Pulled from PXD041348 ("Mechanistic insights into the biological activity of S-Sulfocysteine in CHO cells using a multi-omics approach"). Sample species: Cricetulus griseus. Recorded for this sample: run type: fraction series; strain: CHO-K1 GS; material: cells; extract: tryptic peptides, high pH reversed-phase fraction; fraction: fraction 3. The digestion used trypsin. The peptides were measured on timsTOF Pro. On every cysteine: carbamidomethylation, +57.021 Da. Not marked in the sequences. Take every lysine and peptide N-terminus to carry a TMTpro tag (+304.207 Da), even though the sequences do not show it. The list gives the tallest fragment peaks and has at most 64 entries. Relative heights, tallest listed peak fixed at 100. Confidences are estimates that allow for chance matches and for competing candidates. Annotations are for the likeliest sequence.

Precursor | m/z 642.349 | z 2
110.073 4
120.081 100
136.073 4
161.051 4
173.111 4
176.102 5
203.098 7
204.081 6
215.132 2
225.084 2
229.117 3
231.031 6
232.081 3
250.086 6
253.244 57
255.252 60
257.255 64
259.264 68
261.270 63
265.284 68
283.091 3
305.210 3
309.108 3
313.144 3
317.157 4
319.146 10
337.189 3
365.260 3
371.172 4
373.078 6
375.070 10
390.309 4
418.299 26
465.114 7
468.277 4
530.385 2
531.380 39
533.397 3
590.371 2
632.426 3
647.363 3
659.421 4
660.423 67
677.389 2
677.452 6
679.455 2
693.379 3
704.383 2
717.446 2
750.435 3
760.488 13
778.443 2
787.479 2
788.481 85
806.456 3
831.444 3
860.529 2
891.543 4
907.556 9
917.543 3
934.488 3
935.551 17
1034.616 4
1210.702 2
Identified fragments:
120.08: F immonium
250.09: y2
418.30: b1
531.38: b2
632.43: a3
660.42: b3
760.49: a4
788.48: b4
907.56: a5
917.54: b5-H2O
935.55: b5
1034.62: b6
Best match: LLEQFVCA
Posterior probability: 0.98
Could also be: none
Molecular formula: C52[13C]7H95N11[15N]2O16S
Matched intensity: 40%
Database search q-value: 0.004
Precursor neutral mass: 1282.683 Da
Peptide ends: one end was not made by the enzyme